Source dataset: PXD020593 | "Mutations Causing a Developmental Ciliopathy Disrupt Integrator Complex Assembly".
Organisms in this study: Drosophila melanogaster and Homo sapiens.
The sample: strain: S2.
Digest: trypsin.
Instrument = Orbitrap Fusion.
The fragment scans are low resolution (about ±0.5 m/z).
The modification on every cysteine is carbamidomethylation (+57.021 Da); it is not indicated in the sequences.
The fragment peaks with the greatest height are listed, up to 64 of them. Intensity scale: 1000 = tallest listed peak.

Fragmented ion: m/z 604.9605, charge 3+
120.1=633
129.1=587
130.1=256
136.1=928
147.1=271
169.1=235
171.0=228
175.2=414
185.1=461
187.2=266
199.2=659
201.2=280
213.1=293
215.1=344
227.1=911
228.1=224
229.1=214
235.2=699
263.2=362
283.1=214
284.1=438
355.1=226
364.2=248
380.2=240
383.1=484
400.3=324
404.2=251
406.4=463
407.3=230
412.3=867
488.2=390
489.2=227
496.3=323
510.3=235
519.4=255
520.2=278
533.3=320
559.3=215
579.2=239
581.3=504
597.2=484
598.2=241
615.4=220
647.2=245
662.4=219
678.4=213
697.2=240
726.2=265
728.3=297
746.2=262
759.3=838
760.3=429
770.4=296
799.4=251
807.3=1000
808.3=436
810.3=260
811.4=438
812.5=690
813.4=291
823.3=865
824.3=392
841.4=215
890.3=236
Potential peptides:
- VYTPGEVLM[Oxidation]PEAGFMR, probability 80%
- VYTPGEVLMPEAGFM[Oxidation]R, probability 20%
Observed mass: 1811.860 Da
Peak labels, taking the likeliest candidate:
ion	m/z
F immonium	120.1
Y immonium	136.1
y1	175.2
a2	235.2
b2	263.2
b3	364.2
y7++	404.2
y4	510.3
y5	581.3
b6	647.2
b7-H2O	728.3
y7	807.3
y7 isotope	808.3
b8-H2O	841.4